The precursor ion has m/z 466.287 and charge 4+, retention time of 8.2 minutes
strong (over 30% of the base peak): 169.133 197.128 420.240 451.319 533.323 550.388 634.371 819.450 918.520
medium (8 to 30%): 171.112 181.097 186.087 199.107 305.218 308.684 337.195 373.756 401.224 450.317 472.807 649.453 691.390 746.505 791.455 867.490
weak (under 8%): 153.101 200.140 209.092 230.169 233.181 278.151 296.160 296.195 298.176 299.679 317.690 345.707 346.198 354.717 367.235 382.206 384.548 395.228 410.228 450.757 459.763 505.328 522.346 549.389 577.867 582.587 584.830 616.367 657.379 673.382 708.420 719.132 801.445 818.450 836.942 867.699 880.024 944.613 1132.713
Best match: (+304.21)-DLTGQVPTPVVK(+304.21)
Confidence in the match: 0.99
PTMs: a TMTpro tag on the N-terminus and a TMTpro tag on K12
Theoretical neutral mass: 1861.1170 Da
Protein match: Microtubule-associated protein 1B (MAP1B, P46821)
Neutral mass: 1861.119 Da
Assignments:
169.13 → internal VP-CO
171.11 → internal PT-CO
181.10 → internal PT-H2O
186.09 → internal GQ
197.13 → internal VP
199.11 → internal PT
278.15 → internal PTP-H2O
296.16 → internal PTP
296.20 → internal PVV
298.18 → internal VPT
373.76 → y4^2+
382.21 → internal GQVP
395.23 → internal VPTP
420.24 → b1
451.32 → y1
472.81 → y6^2+
505.33 → a2
522.35 → y7^2+
533.32 → b2
550.39 → y2
616.37 → b3-H2O
634.37 → b3
649.45 → y3
673.38 → b4-H2O
691.39 → b4
746.51 → y4
791.46 → a5
801.45 → b5-H2O
819.45 → b5
918.52 → b6
944.61 → y6

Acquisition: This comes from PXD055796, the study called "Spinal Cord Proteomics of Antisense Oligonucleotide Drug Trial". The origin of the sample is Homo sapiens. Experimental condition: run type: fraction series; material: spinal cord tissue; extract: high-pH reversed-phase peptide fraction; fraction: 05. For digestion, trypsin was used. Fragmentation was carried out by HCD, with Orbitrap Astral as the instrument.